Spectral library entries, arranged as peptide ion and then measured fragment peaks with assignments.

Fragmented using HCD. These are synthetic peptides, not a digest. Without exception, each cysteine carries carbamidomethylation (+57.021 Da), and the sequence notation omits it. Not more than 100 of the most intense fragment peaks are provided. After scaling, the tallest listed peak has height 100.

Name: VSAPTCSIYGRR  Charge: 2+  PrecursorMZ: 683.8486
112.0869 9 imm R-NH3
120.0803 3
129.1022 11
130.0859 3
133.0429 3 imm C(cam)
136.0755 3 imm Y
147.1126 7
159.1130 6 a2+
169.0971 26 b2-H2O+
175.1189 34 y1+
187.1075 12 b2+
195.1127 4
199.1075 7 internal-PT
215.1377 3
223.1075 44
226.1196 2
240.1344 23 b3-H2O+
242.1491 3
243.1330 3
251.1026 25
341.1277 4 internal-PTC-H2O
359.1385 3 internal-PTC
371.2181 6 y3-NH3+
380.1450 24
388.2364 4 y3+
391.2335 5
428.1594 3
429.2283 3
446.1667 3
456.2311 5 y7++
493.2293 5
494.2848 4
498.2417 3 y8-NH3++
506.7557 3 y8++
512.2354 7
516.2620 3
525.2656 4
530.3403 3
534.2751 16 y4-NH3+
537.7596 6
546.2759 7 y9-H2O++
546.7670 70 y9-NH3++
549.7971 4
551.3057 6 y4+
555.2798 100 y9++
558.8033 7
569.7844 3
573.2767 3
582.2847 23 y10-NH3++
590.7983 46 y10++
617.3798 12
621.2869 2
625.3123 4 y11-H2O++
629.8375 6
634.3134 39 y11++
638.3438 14
647.3643 6 y5-NH3+
651.8232 3
652.3330 3
661.8355 12
662.3286 9
664.3907 3 y5+
665.8364 3
666.3250 7
668.8417 14
674.3395 4
674.8430 64 p-H2O++
675.8348 10
722.3099 3
728.3833 4
734.3915 10 y6-NH3+
746.4155 22
751.4207 5 y6+
851.4182 2
857.4437 6
874.4730 26
894.4235 16 y7-NH3+
911.4543 4 y7+
935.4400 6
952.4725 3
953.4457 6
974.3898 4
975.3798 8
976.3968 3
987.5589 17
995.4783 14 y8-NH3+
1005.4685 3
1012.4928 4 y8+
1092.5251 34 y9-NH3+
1098.5752 3
1099.5804 3
1107.4971 3
1109.5563 13 y9+
1116.6036 11
1163.5613 7 y10-NH3+
1180.5880 2 y10+
1192.5872 14 b11+
1210.5878 16
1250.5924 6 y11-NH3+
1267.6234 3 y11+
ID confidence: 99%

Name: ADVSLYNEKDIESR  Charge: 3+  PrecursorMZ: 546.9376
112.0874 2 imm R-NH3
115.0870 11
129.1027 15
136.0760 100 imm Y
141.0662 66
158.0928 5 y1-NH3+
159.0768 49 a2+
159.1128 10 internal-VS-CO
169.0976 5 internal-VS-H2O
173.1288 76 internal-SL-CO
175.1193 18 y1+
187.0718 62 b2+
187.1078 47 internal-VS
201.1237 34 internal-SL
215.1029 12 internal-DV
216.0984 5 internal-NE-CO
226.0827 4 internal-NE-H2O
229.1188 3 internal-DI
233.0924 8
240.1347 18
243.1340 3 internal-IE
244.0934 10 internal-NE
245.1242 6 y2-NH3+
249.1601 21 internal-LY-CO
250.1193 6 internal-YN-CO
258.1453 6 a3+
261.0877 7
262.1513 90 y2+
268.1296 3 b3-H2O+
277.1552 8 internal-LY
278.1140 27 internal-YN
282.1813 18 internal-VSL-H2O
284.1244 16 internal-DVS-H2O
286.1402 9 b3+
300.1922 3 internal-VSL
302.1351 13 internal-DVS
310.1409 2
319.1674 4
327.1667 4
337.1511 8
346.1766 3 internal-SLY-H2O
355.1616 15 b4-H2O+
356.1598 4
364.1876 7 internal-SLY
369.1699 3
372.1886 3 internal-NEK
373.1749 8 b4+
374.2100 7
374.7048 3
390.1301 4
391.1945 28 y3+
397.2089 5
407.1559 9 internal-YNE
429.7200 9 y7-H2O++
438.7252 7 y7++
443.7160 4
468.2479 2 b5-H2O+
470.1866 3
477.7366 4
478.2307 8 internal-SLYN
486.2602 4 b5+
487.2310 17 y8-NH3++
495.7470 36 y8++
501.2314 2
504.2788 59 y4+
559.7598 2 b10-NH3++
560.2613 2 b10-NH3++ 13C
568.2733 4 b10++
568.7674 10 y9-NH3++
577.2791 62 y9++
602.2812 3 y5-NH3+
607.2747 4
619.3060 60 y5+
625.3093 3 y10-NH3++
633.2551 2
633.8211 20 y10++
650.2798 4
668.3317 5 y11-H2O++
668.8284 6 y11-NH3++
677.3375 43 y11++
726.8718 7 y12++
729.3560 2
730.3737 3 y6-NH3+
747.4012 44 y6+
763.3649 2 b7+
784.3871 2 y13++
850.3962 3
858.4336 6 y7-H2O+
876.4441 32 y7+
892.4037 2 b8+
955.4518 2
956.4422 2
972.4795 3 y8-H2O+
973.4621 19 y8-NH3+
990.4875 48 y8+
1001.4548 4
1136.5266 10 y9-NH3+
1153.5513 32 y9+
1266.6364 3 y10+
1353.6716 3 y11+
ID confidence: 99%